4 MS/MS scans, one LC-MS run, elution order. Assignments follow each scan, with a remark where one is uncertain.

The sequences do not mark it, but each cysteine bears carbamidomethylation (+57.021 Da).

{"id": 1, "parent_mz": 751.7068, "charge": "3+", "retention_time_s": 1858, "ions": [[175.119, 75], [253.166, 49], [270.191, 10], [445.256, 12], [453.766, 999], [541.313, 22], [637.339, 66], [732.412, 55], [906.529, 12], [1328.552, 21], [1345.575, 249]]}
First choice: M(+15.99)QSDGLLDDAVWLRLYWR (0.35)
Fragment matches:
y1: 175.119
int. LR: 270.191
y6-NH3^2+: 445.256
y6^2+: 453.766
y4: 637.339
y6: 906.529

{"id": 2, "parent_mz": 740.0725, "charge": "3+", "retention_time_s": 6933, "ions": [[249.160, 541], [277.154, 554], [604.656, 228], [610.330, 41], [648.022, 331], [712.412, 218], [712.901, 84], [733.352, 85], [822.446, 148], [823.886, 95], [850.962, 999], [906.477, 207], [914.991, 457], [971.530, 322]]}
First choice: LYLQGGYGKAPGVVNEQLRR (0.90)
Fragment matches:
a2: 249.160
b2: 277.154
y17^3+: 610.330
y18^3+: 648.022
y13^2+: 712.412
y15^2+: 822.446
y16^2+: 850.962
y17-NH3^2+: 906.477
y17^2+: 914.991
y18^2+: 971.530

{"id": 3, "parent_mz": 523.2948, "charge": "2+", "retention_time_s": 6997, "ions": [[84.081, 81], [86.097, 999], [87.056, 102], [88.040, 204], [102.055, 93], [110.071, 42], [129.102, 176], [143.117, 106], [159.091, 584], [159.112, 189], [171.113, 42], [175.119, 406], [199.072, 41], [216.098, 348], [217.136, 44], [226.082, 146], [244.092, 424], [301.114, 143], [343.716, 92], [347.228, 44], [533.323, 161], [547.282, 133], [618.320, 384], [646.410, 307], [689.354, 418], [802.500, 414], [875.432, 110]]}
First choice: NEGVLSVSLK (0.80)
Fragment matches:
immonium K-NH3: 84.081
immonium L/I: 86.097
a1: 87.056
immonium E: 102.055
y1-H2O: 129.102
a2: 216.098
b2-H2O: 226.082
b2: 244.092
b3: 301.114
y3: 347.228
y5: 533.323
y6: 646.410
y8: 802.500

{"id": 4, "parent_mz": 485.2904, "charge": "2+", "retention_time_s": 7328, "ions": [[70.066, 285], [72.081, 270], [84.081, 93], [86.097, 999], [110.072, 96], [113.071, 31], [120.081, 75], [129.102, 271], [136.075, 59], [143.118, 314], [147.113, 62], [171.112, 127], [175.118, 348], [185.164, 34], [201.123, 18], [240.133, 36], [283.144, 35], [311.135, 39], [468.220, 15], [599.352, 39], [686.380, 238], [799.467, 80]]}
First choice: GLLSLPNGAK (0.85)
Fragment matches:
immonium P: 70.066
immonium K-NH3: 84.081
immonium L/I: 86.097
y1-H2O: 129.102
a2: 143.118
y1: 147.113
b2: 171.112
y2-NH3: 201.123
y6: 599.352
y7: 686.380
y8: 799.467

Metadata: This sample is of Pseudomonas putida KT2440 origin. The sample: strain: PaW85 (KT2440 isogenic); material: whole cells; genotype: wild type; medium: M9 glucose + casamino acids; time: mid-log phase. Proteolysis: trypsin. Source instrument: LTQ Orbitrap XL.